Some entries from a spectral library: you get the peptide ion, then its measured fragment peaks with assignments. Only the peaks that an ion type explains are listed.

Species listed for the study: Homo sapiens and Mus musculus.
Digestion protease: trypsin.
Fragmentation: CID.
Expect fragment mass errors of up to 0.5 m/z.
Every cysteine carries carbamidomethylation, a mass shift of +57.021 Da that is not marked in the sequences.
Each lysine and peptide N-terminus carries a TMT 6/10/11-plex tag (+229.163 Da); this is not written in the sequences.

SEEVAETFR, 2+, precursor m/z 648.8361
305.19 ... 8 = y2-NH3
317.18 ... 13 = b1
406.15 ... 7 = y3-NH3
418.09 ... 8 = a2
423.08 ... 50 = y3
424.21 ... 9 = y3 M+1
446.14 ... 17 = b2
575.04 ... 43 = b3
576.12 ... 7 = b3 M+1
623.15 ... 13 = y5
639.95 ... 100 = precursor-H2O^2
674.18 ... 22 = b4
722.29 ... 23 = y6
723.39 ... 8 = y6 M+1
745.19 ... 29 = b5
746.08 ... 7 = b5 M+1
851.32 ... 13 = y7
852.41 ... 7 = y7 M+1
874.34 ... 69 = b6
875.47 ... 16 = b6 M+1
957.33 ... 15 = b7-H2O
975.24 ... 20 = b7
976.07 ... 7 = b7 M+1
980.32 ... 10 = y8
1122.33 ... 14 = b8
Reliability: 0.99